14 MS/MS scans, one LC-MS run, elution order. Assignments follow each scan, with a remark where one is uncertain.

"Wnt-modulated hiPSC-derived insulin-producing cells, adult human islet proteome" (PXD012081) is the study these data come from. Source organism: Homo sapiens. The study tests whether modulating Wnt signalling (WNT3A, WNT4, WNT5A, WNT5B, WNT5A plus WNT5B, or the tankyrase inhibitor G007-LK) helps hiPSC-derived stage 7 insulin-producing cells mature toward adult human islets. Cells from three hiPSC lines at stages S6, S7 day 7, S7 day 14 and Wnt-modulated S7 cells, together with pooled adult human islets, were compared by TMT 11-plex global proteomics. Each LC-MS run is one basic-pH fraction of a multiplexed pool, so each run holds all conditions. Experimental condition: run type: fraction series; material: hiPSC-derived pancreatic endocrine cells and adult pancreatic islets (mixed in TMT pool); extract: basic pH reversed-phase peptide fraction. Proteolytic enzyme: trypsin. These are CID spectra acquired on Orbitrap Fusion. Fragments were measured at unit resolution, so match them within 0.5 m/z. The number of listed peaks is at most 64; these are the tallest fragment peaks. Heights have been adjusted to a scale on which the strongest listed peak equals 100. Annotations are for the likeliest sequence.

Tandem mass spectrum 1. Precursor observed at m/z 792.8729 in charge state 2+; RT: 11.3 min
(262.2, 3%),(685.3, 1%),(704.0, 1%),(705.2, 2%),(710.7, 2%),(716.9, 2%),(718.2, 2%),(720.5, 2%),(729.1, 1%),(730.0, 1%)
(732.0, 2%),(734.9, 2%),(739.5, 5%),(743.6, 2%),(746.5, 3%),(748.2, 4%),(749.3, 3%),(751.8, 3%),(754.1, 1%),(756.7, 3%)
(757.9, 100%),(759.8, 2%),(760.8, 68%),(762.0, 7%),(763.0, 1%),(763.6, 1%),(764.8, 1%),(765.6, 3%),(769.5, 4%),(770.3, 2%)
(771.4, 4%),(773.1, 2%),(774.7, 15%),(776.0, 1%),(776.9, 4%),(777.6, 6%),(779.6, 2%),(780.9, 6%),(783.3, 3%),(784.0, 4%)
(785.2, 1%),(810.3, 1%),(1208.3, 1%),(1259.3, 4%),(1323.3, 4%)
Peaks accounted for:
ion	m/z
y2	262.2
y6	748.2
b10	1323.3
prec-H2O 2+	784.0
Ranked matches: {"(+229.16)-M(+15.99)TGSNTEEIDSR": "probable, 90%"}
Modified residues: a TMT 6/10/11-plex tag on the N-terminus and oxidation on M1
Molecular formula: C59[13C]4H106N17[15N]O27S
Theoretical neutral mass: 1583.7300 Da
Mass error: +0.8 ppm
Backbone bonds with an ion: 2 of 11
Protein: Oxidation resistance protein 1 (OXR1, Q8N573)
Location: 304-315
Protein's organism: Homo sapiens
Observed mass: 1583.731 Da
Order taken from the database: M1-T6, E7-D10, S11-R12

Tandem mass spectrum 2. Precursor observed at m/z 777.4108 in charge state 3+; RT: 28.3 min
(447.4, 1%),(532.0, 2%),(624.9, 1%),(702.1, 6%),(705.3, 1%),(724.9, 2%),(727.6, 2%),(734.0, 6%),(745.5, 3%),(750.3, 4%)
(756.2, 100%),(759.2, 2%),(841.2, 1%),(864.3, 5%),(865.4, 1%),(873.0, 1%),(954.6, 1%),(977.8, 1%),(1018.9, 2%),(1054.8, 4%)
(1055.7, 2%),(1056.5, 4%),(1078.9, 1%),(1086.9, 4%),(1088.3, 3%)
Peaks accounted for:
ion	m/z
y5 2+	532.0
y9 2+	734.0
b5	864.3
b5 isotope	865.4
Ranked matches: {"(+229.16)-EQVYDAM(+15.99)GEK(+229.16)EEAK(+229.16)": "probable, 90%"}
Modified residues: a TMT 6/10/11-plex tag on the N-terminus, oxidation on M7, a TMT 6/10/11-plex tag on K10 and a TMT 6/10/11-plex tag on K14
Molecular formula: C92[13C]12H167N20[15N]3O34S
Theoretical neutral mass: 2329.2080 Da
Mass error: +1.1 ppm
Backbone bonds with an ion: 2 of 13
Protein: Nuclear autoantigenic sperm protein (NASP, P49321)
Location: 145-158
Protein's organism: Homo sapiens
Observed mass: 2329.211 Da
Order taken from the database: E1-D5, A6-E9, K10-K14

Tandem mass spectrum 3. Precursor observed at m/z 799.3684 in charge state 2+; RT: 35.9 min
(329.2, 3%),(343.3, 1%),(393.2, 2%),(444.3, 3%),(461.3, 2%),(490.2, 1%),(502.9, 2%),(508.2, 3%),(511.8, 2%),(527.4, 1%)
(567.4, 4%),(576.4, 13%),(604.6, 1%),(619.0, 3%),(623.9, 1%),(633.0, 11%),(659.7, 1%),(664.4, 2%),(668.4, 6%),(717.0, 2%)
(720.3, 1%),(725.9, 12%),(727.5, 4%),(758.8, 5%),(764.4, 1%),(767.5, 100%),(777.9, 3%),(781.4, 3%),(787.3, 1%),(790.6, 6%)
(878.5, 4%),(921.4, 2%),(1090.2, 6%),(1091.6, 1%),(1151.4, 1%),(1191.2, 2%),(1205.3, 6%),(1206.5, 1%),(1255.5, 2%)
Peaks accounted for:
ion	m/z
y3	393.2
y4	508.2
y10	1255.5
b4	764.4
b5	878.5
a3	576.4
prec-H2O 2+	790.6
Ranked matches: {"(+229.16)-IFNC(+57.02)NPDDM(+15.99)AR": "confident, 99%"}
Modified residues: a TMT 6/10/11-plex tag on the N-terminus, carbamidomethylation on C4 and oxidation on M9
Molecular formula: C63[13C]4H105N18[15N]O22S2
Theoretical neutral mass: 1596.7228 Da
Mass error: -0.3 ppm
Backbone bonds with an ion: 5 of 10
Protein: DNA ligase 3 (LIG3, P49916)
Location: 333-343
Protein's organism: Homo sapiens
Observed mass: 1596.722 Da
Order taken from the database: F2-C4, P6-D7, M9-R11

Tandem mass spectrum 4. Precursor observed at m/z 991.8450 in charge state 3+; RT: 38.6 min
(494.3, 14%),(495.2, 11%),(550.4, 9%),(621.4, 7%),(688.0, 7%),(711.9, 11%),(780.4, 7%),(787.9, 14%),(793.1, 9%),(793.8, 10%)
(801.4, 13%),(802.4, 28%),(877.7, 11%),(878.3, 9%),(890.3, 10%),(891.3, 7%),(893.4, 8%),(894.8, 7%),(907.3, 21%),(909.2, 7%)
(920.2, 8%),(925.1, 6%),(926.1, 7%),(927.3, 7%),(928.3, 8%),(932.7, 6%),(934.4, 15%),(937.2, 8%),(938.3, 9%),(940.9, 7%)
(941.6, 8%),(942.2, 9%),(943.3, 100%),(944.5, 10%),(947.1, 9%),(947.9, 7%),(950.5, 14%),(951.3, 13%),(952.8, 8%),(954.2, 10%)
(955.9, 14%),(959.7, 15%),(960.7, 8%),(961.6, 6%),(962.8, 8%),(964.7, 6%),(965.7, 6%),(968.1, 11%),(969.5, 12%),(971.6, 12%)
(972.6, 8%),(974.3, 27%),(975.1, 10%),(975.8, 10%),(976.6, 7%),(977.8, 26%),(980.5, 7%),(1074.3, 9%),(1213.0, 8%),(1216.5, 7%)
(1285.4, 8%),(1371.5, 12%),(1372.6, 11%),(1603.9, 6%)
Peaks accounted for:
ion	m/z
y3	550.4
y4	621.4
y7	890.3
y8 2+	494.3
y9	1074.3
y12	1371.5
y16 2+	909.2
b15 2+	907.3
b16 2+	950.5
b22 2+	1213.0
y8-H2O	969.5
b16-H2O 2+	941.6
a10	1216.5
y7 isotope	891.3
y12 isotope	1372.6
Ranked matches: {"(+229.16)-RDGEAQEAASETQPLSSPPTAASSK(+229.16)": "probable, 90%"}
Modified residues: a TMT 6/10/11-plex tag on the N-terminus and a TMT 6/10/11-plex tag on K25
Molecular formula: C118[13C]8H207N33[15N]2O47
Theoretical neutral mass: 2972.5093 Da
Mass error: +1.3 ppm
Backbone bonds with an ion: 8 of 24
Protein: Calcineurin-binding protein cabin-1 (CABIN1, Q9Y6J0)
Location: 2078-2102
Protein's organism: Homo sapiens
Observed mass: 2972.513 Da
Order taken from the database: R1-A9, S10-Q13, P14-L15, P19-A21, S23-K25

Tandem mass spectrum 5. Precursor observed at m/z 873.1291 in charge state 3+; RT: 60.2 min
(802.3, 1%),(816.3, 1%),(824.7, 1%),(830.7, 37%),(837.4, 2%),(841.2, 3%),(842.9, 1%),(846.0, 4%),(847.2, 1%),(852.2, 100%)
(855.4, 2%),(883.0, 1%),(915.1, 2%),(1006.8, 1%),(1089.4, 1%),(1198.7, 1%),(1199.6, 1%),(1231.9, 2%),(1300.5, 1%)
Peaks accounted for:
ion	m/z
b14 2+	915.1
Ranked matches: {"(+229.16)-M(+15.99)ASAPASYGSTTTK(+229.16)PM(+15.99)GLLSR": "possible, 60%", "none of these": "possible, 40%"}
Observed mass: 2616.365 Da

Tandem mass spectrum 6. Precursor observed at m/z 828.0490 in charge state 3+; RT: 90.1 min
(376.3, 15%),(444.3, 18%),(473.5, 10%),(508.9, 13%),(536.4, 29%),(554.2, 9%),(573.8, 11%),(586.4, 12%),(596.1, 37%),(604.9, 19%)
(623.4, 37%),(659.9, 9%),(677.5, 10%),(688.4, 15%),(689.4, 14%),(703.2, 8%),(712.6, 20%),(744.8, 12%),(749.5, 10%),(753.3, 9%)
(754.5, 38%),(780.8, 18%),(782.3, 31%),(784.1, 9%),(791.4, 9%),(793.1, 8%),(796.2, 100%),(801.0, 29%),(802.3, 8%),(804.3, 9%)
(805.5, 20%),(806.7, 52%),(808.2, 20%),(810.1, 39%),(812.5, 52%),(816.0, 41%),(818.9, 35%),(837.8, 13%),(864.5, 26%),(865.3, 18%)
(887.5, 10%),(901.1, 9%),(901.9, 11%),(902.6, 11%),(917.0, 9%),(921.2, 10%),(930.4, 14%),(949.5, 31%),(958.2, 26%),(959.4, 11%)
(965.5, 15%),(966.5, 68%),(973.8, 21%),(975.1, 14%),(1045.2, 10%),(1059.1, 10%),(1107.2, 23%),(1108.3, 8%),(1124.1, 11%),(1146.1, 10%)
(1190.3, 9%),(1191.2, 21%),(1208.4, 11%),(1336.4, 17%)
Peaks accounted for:
ion	m/z
y1	376.3
y2	536.4
y3	623.4
y4	754.5
y8 2+	573.8
y10 2+	688.4
b3	586.4
b8 2+	604.9
b10 2+	712.6
b12 2+	791.4
b14 2+	930.4
b8-H2O 2+	596.1
b9-H2O 2+	659.9
b12-H2O 2+	782.3
Ranked matches: {"(+229.16)-GLWM(+15.99)DC(+57.02)VTQSTGM(+15.99)MSC(+57.02)K(+229.16)": "probable, 95%"}
Modified residues: a TMT 6/10/11-plex tag on the N-terminus, oxidation on M4, carbamidomethylation on C6, oxidation on M13, carbamidomethylation on C16 and a TMT 6/10/11-plex tag on K17
Molecular formula: C96[13C]8H170N24[15N]2O33S5
Theoretical neutral mass: 2481.1236 Da
Mass error: +0.6 ppm
Backbone bonds with an ion: 10 of 16
Protein: Claudin-7 (CLDN7, O95471)
Location: 49-65
Protein's organism: Homo sapiens
Observed mass: 2481.125 Da
Order taken from the database: G1-W3, M4-V7, T11-G12

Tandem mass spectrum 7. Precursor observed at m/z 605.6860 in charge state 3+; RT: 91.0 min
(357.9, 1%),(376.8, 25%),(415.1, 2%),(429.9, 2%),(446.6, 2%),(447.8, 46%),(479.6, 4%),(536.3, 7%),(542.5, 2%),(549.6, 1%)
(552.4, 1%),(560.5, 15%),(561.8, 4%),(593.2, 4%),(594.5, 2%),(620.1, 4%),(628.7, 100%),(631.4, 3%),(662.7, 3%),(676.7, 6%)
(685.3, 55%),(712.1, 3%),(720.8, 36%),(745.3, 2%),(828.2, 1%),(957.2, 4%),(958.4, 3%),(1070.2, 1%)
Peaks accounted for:
ion	m/z
y3	560.5
y4	631.4
y5	745.3
y6 2+	429.9
b6	828.2
b7	957.2
b10 2+	628.7
b11 2+	685.3
b12 2+	720.8
b7 isotope	958.4
Ranked matches: {"(+229.16)-LGENNAELNALAK(+229.16)": "probable, 90%"}
Modified residues: a TMT 6/10/11-plex tag on the N-terminus and a TMT 6/10/11-plex tag on K13
Molecular formula: C73[13C]8H137N19[15N]2O25
Theoretical neutral mass: 1814.0304 Da
Mass error: +3.2 ppm
Backbone bonds with an ion: 7 of 12
Protein: Carboxypeptidase B (CPB1, P15086)
Location: 320-332
Protein's organism: Homo sapiens
Observed mass: 1814.036 Da
Order taken from the database: L1-A6

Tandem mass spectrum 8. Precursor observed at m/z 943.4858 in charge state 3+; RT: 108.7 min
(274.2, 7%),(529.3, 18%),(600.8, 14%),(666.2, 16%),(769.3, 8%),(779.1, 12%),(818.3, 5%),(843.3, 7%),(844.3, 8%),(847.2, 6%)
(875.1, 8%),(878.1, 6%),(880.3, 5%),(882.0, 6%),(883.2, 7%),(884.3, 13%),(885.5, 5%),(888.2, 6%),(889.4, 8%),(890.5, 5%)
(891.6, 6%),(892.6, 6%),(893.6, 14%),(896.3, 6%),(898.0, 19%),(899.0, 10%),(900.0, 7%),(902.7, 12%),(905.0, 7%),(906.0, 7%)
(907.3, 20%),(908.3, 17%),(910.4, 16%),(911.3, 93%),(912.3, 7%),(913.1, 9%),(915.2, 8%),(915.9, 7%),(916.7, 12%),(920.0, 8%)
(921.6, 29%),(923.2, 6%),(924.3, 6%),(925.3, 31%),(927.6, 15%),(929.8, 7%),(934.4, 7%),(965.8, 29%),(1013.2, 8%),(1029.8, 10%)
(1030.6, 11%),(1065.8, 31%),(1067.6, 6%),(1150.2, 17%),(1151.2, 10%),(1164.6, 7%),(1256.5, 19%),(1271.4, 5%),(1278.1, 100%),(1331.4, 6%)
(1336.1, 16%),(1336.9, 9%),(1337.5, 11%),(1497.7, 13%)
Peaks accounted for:
ion	m/z
y2	274.2
y7	769.3
y13	1497.7
y20 2+	1256.5
b3	529.3
b6	843.3
b7 2+	600.8
b8 2+	666.2
b11 2+	844.3
b13 2+	965.8
b14 2+	1030.6
b15 2+	1065.8
b19 2+	1278.1
Ranked matches: {"(+229.16)-SPDNSIK(+229.16)MPEEEDEAPVLDVR": "confident, 99%"}
Modified residues: a TMT 6/10/11-plex tag on the N-terminus and a TMT 6/10/11-plex tag on K7
Molecular formula: C115[13C]8H200N28[15N]2O43S
Theoretical neutral mass: 2827.4315 Da
Mass error: +1.4 ppm
Backbone bonds with an ion: 10 of 20
Protein: REST corepressor 1 (RCOR1, Q9UKL0)
Location: 460-480
Protein's organism: Homo sapiens
Observed mass: 2827.436 Da
Order taken from the database: P2-D3, N4-I6, P9-E11, E12-D13, P16-D19, V20-R21

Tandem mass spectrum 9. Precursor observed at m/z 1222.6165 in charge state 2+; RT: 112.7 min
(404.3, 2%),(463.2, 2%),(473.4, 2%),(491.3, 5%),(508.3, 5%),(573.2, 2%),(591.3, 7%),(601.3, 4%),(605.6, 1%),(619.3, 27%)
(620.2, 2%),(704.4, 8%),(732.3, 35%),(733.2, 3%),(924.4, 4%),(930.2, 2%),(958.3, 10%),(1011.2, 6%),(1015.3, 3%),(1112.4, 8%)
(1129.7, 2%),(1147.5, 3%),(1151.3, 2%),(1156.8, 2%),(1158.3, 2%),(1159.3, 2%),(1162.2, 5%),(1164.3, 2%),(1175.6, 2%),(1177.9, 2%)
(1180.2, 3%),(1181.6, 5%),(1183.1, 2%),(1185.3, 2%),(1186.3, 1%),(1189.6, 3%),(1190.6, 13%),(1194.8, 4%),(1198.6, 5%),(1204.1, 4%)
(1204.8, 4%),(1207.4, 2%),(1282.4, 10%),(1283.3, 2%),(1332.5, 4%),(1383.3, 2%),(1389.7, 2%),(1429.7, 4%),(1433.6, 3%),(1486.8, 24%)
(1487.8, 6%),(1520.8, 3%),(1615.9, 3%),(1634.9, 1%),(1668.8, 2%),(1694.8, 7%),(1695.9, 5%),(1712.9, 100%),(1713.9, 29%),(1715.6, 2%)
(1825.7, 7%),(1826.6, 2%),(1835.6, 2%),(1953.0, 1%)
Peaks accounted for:
ion	m/z
y9	924.4
y10	1011.2
y11	1112.4
y13	1282.4
y14	1429.7
y15	1486.8
y17	1712.9
y18	1825.7
b3	491.3
b4	619.3
b5	732.3
b7	958.3
b8	1015.3
b9	1162.2
b11	1332.5
b12	1433.6
b13	1520.8
y17-H2O	1694.8
b4-H2O	601.3
a3	463.2
a5	704.4
b4 isotope	620.2
b5 isotope	733.2
y13 isotope	1283.3
y15 isotope	1487.8
y17-H2O isotope	1695.9
y17 isotope	1713.9
y18 isotope	1826.6
Ranked matches: {"(+229.16)-SSSQIPEGFGLTSGGSNYSLAR": "confident, 99%"}
Modified residues: a TMT 6/10/11-plex tag on the N-terminus
Molecular formula: C102[13C]4H167N28[15N]O37
Theoretical neutral mass: 2443.2182 Da
Mass error: +0.1 ppm
Backbone bonds with an ion: 9 of 21
Protein: WD repeat-containing protein 7 (WDR7, Q9Y4E6)
Location: 1152-1173
Protein's organism: Homo sapiens
Observed mass: 2443.218 Da
Order taken from the database: S1-S3, P6-E7, G10-L11, G14-R22

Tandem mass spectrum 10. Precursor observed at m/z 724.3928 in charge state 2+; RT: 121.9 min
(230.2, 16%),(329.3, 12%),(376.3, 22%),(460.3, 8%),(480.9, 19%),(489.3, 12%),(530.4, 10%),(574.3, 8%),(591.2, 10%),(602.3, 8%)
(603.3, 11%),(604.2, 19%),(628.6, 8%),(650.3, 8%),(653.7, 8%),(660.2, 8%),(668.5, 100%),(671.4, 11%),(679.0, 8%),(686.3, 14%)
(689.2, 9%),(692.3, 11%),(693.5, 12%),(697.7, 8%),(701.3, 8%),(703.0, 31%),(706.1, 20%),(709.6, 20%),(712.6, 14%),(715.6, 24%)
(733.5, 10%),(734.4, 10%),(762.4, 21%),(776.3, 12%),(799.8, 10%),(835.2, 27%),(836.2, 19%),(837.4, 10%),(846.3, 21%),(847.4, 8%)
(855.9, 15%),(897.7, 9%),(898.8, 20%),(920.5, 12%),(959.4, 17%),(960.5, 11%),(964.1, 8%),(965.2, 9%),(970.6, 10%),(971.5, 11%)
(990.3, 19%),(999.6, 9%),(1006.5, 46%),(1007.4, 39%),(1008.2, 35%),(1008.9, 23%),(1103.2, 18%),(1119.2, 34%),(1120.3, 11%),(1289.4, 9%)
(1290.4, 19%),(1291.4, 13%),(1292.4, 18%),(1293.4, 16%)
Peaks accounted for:
ion	m/z
y6	686.3
y7	846.3
y8	959.4
y9	1119.2
b1	329.3
b2	489.3
b3	602.3
b4	762.4
b6	990.3
b7	1103.2
a3	574.3
prec-H2O 2+	715.6
y7 isotope	847.4
y8 isotope	960.5
y9 isotope	1120.3
Ranked matches: {"(+229.16)-VC(+57.02)LC(+57.02)PMIIGR": "probable, 90%"}
Modified residues: a TMT 6/10/11-plex tag on the N-terminus, carbamidomethylation on C2 and carbamidomethylation on C4
Molecular formula: C59[13C]4H111N16[15N]O15S3
Theoretical neutral mass: 1446.7712 Da
Mass error: -0.1 ppm
Backbone bonds with an ion: 6 of 9
Protein: General transcription and DNA repair factor IIH helicase subunit XPD (ERCC2, P18074)
Location: 488-497
Protein's organism: Homo sapiens
Observed mass: 1446.771 Da
Order taken from the database: P5-M6, I8-R10

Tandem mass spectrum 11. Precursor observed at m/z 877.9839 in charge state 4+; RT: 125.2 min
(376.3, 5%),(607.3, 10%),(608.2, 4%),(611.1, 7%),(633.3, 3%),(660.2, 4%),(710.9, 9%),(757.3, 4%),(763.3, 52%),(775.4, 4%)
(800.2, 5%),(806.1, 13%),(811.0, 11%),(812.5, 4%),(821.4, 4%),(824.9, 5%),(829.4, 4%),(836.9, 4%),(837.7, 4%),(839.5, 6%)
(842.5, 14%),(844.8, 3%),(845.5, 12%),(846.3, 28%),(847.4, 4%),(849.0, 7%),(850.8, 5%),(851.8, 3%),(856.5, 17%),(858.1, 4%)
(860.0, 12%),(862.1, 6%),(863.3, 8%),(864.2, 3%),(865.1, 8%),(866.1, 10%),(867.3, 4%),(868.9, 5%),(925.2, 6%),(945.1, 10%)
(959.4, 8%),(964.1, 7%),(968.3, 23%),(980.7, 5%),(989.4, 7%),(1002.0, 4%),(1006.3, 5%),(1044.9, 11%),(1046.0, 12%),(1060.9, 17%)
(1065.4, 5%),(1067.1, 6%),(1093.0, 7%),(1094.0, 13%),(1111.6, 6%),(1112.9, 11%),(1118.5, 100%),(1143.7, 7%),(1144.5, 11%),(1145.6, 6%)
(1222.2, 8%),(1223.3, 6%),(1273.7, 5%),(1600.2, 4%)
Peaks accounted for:
ion	m/z
y1	376.3
y3	633.3
y5	863.3
y8 2+	710.9
y9 2+	775.4
y10 2+	811.0
y11 2+	989.4
y12 2+	1046.0
y14 2+	1144.5
y14 3+	763.3
y15 3+	806.1
y19 3+	968.3
y21 3+	1060.9
b3	607.3
b5	865.1
b8	1222.2
b12 2+	945.1
b14 2+	1044.9
y5-NH3	846.3
b3 isotope	608.2
y5 isotope	864.2
b8 isotope	1223.3
Ranked matches: {"(+229.16)-VYDEEVEEPVLK(+229.16)AEAEK(+229.16)TEQEK(+229.16)": "confident, 99%"}
Modified residues: a TMT 6/10/11-plex tag on the N-terminus, a TMT 6/10/11-plex tag on K12, a TMT 6/10/11-plex tag on K17 and a TMT 6/10/11-plex tag on K22
Molecular formula: C144[13C]16H258N30[15N]4O52
Theoretical neutral mass: 3507.9008 Da
Mass error: +1.6 ppm
Backbone bonds with an ion: 13 of 21
Observed mass: 3507.906 Da
Order taken from the database: Y2-D3, V6-E7, P9-V10, A15-K17, T18-E19, Q20-E21

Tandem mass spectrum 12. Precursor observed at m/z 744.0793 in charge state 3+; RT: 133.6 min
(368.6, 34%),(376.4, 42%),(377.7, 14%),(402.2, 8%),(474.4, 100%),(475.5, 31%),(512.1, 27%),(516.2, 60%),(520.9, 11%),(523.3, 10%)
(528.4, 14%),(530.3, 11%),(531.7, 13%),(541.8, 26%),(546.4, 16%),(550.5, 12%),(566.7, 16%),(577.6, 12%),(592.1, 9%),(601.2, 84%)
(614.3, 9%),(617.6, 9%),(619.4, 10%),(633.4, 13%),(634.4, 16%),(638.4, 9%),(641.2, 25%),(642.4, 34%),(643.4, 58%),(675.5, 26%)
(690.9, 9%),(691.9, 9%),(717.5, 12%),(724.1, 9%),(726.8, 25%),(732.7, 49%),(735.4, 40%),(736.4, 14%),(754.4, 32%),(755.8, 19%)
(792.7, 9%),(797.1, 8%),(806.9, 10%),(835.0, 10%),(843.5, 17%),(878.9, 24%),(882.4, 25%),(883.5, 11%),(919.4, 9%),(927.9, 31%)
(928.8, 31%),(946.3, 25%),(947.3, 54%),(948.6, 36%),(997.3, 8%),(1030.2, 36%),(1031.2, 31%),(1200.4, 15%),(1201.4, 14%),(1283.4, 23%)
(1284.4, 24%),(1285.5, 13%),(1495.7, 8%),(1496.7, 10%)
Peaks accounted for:
ion	m/z
y1	376.4
y3	638.4
y4	735.4
y6	947.3
y6 2+	474.4
y7 2+	531.7
y9 2+	617.6
b4	641.2
b5	754.4
b6	882.4
b10 2+	642.4
b11 2+	690.9
b12	1495.7
b13 2+	797.1
b14 2+	878.9
b15 2+	927.9
y4-H2O	717.5
b10-H2O 2+	633.4
b6 isotope	883.5
b12 isotope	1496.7
Ranked matches: {"(+229.16)-GLQLLQDGNDPDPYVK(+229.16)": "confident, 99%"}
Modified residues: a TMT 6/10/11-plex tag on the N-terminus and a TMT 6/10/11-plex tag on K16
Molecular formula: C94[13C]8H162N22[15N]2O31
Theoretical neutral mass: 2229.2047 Da
Mass error: +5.1 ppm
Backbone bonds with an ion: 11 of 15
Protein: Phosphatidylinositol 4-phosphate 3-kinase C2 domain-containing subunit beta (PIK3C2B, O00750)
Location: 1528-1543
Protein's organism: Homo sapiens
Observed mass: 2229.216 Da
Order taken from the database: G1-L4, G8-N9

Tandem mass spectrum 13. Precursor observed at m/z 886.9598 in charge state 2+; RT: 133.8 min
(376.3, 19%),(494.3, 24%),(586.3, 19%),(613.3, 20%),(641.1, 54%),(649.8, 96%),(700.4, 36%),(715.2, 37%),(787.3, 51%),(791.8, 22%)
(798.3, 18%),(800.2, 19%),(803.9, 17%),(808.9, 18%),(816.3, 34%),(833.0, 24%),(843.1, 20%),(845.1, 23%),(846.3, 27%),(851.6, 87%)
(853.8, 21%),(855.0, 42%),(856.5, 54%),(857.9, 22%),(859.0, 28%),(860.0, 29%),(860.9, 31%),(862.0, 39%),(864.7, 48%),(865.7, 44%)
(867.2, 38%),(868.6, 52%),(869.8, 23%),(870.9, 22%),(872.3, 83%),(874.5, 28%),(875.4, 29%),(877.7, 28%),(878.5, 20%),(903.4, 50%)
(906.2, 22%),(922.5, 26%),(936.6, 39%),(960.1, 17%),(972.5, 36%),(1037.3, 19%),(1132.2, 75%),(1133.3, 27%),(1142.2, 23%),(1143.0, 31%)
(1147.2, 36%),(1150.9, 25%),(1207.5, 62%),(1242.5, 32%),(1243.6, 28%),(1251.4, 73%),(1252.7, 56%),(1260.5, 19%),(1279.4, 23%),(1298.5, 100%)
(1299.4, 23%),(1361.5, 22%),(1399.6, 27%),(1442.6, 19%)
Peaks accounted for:
ion	m/z
y8	906.2
y10	1132.2
y11	1279.4
y12	1442.6
b2	494.3
b3	641.1
b5	867.2
b8	1142.2
b7-H2O	1037.3
a3 or y5-H2O	613.3
prec-H2O 2+	877.7
y10 isotope	1133.3
Ranked matches: {"(+229.16)-TYFPEGMSETLIR": "probable, 90%"}
Modified residues: a TMT 6/10/11-plex tag on the N-terminus
Molecular formula: C77[13C]4H126N17[15N]O24S
Theoretical neutral mass: 1771.9018 Da
Mass error: +1.9 ppm
Backbone bonds with an ion: 5 of 12
Protein: STE20-related kinase adapter protein beta (STRADB, Q9C0K7)
Location: 150-162
Protein's organism: Homo sapiens
Observed mass: 1771.905 Da
Order taken from the database: P4-E5, G6-S8, E9-R13

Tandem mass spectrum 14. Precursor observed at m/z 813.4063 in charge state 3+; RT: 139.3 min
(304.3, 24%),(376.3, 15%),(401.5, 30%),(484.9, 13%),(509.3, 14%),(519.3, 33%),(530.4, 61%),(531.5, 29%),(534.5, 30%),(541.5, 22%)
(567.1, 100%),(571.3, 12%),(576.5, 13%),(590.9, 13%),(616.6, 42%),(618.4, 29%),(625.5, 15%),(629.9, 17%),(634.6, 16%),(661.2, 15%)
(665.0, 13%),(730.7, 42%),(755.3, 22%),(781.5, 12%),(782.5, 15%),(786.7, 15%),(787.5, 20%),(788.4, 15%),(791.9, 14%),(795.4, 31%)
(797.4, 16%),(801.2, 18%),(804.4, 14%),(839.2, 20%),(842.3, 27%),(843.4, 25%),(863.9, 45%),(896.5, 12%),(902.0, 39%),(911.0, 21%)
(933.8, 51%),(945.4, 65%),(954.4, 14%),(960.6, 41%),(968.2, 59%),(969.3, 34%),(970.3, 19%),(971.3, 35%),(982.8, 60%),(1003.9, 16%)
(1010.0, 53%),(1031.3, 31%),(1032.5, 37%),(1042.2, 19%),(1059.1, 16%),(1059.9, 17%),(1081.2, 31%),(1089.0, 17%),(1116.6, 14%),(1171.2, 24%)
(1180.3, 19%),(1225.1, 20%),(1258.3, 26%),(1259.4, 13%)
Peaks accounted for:
ion	m/z
y5	519.3
y6	618.4
y7	755.3
y8	842.3
y9	971.3
y10	1042.2
y11	1171.2
y12	1258.3
y12 2+	629.9
y18 3+	665.0
b5	839.2
b6	968.2
b7	1081.2
b8	1180.3
b14 2+	911.0
b15 2+	960.6
b16 2+	1003.9
b17 2+	1032.5
b18 2+	1089.0
b6 isotope	969.3
y12 isotope	1259.4
Ranked matches: {"(+229.16)-ESYTEEIVSEAESHVSGISR": "probable, 90%"}
Modified residues: a TMT 6/10/11-plex tag on the N-terminus
Molecular formula: C100[13C]4H165N26[15N]O40
Theoretical neutral mass: 2437.1812 Da
Mass error: +6.5 ppm
Backbone bonds with an ion: 15 of 19
Protein: Deoxynucleotidyltransferase terminal-interacting protein 2 (DNTTIP2, Q5QJE6)
Location: 133-152
Protein's organism: Homo sapiens
Observed mass: 2437.197 Da
Order taken from the database: E1-S2, Y3-E5, S19-R20